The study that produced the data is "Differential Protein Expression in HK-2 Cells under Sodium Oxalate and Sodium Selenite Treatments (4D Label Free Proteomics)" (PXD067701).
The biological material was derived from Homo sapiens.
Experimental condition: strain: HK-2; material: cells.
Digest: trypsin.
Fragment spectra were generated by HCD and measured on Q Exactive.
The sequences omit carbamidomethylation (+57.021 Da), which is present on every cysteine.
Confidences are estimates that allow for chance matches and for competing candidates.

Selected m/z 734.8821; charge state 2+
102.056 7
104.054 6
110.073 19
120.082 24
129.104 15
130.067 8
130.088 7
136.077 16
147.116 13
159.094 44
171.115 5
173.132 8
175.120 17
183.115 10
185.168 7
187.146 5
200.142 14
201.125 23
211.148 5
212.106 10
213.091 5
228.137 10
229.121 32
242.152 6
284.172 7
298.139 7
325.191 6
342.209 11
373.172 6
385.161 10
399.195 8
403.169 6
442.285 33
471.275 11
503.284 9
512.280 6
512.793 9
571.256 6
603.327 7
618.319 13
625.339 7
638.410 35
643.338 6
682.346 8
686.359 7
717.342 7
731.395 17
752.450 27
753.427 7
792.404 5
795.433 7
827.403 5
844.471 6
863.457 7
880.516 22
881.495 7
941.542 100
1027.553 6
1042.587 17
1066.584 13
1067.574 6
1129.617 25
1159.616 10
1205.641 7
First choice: ESWWQNPVPGLR, probability 99%
Elemental formula: C68H97N19O18
Error: +16.2 ppm
Matched intensity: 27%
Bonds covered: 6 of 11
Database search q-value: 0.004
Species: Homo sapiens
Neutral mass: 1467.750 Da
Interpreted peaks: 102.056 is a1, 159.094 is immonium W, 175.120 is y1, 385.161 is b3-H2O, 403.169 is b3, 442.285 is y4, 618.319 is y10-NH3^2+, 638.410 is y6, 752.450 is y7, 880.516 is y8, 1066.584 is y9